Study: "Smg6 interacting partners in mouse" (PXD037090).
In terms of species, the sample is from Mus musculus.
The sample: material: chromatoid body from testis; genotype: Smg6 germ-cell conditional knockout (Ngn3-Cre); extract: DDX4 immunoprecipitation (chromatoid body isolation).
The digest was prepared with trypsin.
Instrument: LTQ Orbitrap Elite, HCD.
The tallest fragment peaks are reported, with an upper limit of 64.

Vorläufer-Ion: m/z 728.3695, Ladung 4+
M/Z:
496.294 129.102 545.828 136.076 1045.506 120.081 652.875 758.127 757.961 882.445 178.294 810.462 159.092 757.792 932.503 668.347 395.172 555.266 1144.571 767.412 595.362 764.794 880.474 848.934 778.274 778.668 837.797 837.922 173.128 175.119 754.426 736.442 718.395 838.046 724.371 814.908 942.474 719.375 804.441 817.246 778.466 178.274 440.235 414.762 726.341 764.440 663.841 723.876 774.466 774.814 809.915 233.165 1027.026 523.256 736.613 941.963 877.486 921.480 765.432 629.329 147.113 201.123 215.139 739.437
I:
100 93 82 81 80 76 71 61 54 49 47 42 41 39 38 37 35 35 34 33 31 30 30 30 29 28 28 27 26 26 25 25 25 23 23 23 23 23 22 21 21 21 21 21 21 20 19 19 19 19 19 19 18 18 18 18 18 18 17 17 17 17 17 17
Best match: QPWFAGNKVTYVDFLVYDVLDQHR
Match confidence: highly likely
Molecular formula: C137H196N34O37 | Error: -0.4 ppm | Intensity explained: 30% | Protein's organism: Mus musculus | Order not shown by the fragments: Q1-V9, T10-Y11, V12-F14, Q22-H23
Assignments: 175.12 [y1]; 440.24 [y3]; 555.27 [y4]; 668.35 [y5]; 767.41 [y6]; 882.45 [y7]; 1045.51 [y8]; 523.26 [y8(2+)]; 1144.57 [y9]; 629.33 [y10(2+)]; 809.92 [y13(2+)]; 941.96 [y15(2+)]; 395.17 [b3-NH3]; 120.08 [imm F]; 136.08 [imm Y]; 159.09 [imm W]